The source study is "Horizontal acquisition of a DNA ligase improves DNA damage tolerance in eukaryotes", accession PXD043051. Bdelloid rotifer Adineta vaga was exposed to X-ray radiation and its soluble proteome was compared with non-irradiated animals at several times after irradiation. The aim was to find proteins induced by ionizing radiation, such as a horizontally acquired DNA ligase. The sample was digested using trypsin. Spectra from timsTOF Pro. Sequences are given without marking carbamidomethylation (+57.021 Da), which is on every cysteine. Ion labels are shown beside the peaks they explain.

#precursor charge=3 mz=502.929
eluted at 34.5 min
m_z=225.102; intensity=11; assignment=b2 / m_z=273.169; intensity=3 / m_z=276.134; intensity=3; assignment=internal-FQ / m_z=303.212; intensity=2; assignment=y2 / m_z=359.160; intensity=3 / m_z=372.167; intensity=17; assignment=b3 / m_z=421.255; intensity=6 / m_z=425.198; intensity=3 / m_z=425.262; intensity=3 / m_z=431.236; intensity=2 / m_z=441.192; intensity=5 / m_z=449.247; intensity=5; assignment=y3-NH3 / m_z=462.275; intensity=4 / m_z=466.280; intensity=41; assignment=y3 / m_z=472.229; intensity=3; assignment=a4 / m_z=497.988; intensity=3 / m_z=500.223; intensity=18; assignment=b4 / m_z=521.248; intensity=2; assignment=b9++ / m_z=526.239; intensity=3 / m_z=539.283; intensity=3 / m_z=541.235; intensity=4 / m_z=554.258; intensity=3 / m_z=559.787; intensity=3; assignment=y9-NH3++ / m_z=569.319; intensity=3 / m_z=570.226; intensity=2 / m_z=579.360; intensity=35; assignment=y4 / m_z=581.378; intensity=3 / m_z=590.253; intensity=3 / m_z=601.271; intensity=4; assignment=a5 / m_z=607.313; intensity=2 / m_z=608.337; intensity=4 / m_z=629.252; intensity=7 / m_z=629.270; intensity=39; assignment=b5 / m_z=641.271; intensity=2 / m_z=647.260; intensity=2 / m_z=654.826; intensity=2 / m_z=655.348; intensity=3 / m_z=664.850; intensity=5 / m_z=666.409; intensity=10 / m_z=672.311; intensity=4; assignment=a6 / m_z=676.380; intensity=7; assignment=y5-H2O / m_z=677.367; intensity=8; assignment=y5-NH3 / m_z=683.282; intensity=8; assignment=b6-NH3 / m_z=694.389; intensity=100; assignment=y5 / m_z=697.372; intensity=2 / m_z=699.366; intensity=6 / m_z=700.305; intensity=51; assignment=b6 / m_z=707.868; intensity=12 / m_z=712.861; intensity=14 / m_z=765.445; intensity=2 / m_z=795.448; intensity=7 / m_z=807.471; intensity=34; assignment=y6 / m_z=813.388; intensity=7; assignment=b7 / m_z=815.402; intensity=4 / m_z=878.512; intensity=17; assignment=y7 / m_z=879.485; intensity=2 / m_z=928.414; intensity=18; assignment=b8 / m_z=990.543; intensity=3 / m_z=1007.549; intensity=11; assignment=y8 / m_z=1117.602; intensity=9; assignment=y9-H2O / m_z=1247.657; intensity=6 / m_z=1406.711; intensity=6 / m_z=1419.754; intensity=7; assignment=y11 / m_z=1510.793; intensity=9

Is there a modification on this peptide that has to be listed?
No, none to report.

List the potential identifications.
SHFQEALDIYKR
Certainty: very high, 99%
Close rivals: none

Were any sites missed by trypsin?
1 (after K11).